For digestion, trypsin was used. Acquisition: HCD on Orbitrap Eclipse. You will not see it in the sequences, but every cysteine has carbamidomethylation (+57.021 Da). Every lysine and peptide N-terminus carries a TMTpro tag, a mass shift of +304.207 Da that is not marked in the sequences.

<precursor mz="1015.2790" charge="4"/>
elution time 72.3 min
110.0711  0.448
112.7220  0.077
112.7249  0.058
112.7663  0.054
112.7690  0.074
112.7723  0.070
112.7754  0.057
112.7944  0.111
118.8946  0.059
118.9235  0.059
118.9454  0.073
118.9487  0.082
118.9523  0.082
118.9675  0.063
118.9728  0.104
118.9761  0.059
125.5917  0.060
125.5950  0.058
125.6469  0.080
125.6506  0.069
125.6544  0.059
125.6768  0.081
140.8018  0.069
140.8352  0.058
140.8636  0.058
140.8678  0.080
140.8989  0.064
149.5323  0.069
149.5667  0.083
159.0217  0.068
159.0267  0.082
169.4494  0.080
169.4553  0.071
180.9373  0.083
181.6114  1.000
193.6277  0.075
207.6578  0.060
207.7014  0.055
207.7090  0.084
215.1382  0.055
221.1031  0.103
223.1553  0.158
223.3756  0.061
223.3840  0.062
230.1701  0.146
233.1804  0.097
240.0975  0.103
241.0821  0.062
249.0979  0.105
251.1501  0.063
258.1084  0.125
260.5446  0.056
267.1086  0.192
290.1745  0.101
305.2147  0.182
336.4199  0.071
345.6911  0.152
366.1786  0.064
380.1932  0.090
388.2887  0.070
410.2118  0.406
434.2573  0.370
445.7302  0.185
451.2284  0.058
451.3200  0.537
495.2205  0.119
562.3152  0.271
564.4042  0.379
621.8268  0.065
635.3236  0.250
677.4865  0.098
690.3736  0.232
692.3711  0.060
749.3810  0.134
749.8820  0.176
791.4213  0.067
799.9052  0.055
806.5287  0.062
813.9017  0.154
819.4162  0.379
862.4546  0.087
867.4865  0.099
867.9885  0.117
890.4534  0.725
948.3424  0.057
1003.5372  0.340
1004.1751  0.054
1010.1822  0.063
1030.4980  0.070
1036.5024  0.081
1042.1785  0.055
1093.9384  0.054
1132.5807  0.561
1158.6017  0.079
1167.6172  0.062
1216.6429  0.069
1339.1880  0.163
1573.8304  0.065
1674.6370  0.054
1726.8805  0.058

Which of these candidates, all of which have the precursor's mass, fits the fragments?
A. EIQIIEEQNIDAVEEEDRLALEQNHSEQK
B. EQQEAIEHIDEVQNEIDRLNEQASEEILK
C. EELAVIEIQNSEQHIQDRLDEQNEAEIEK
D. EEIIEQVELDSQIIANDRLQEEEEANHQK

Candidate B, EQQEAIEHIDEVQNEIDRLNEQASEEILK. Match counts for b and y ions: 3 for A, 16 for B, 2 for C and 2 for D.

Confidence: 99%
Fragment matches:
- b5, 890.45
- b7, 1132.58
- y1, 451.32
- H immonium, 110.07
- y2, 564.40
- b4, 819.42
- b1, 434.26
- b6, 1003.54
- b2, 562.32
- b8(2+), 635.32
- b3, 690.37
- cleaved tag, 305.21
- b10(2+) 13C, 749.88
- b11(2+), 813.90
- b10(2+), 749.38
- int. EHID, 495.22
- y12(2+) 13C, 867.99
- y12(2+), 867.49
- y3, 677.49
- int. IEH, 380.19
- a5, 862.45
- y17-NH3(2+), 1158.60
- y18(2+), 1216.64
- a4, 791.42
- int. HID, 366.18
- y4, 806.53
- int. AIEH, 451.23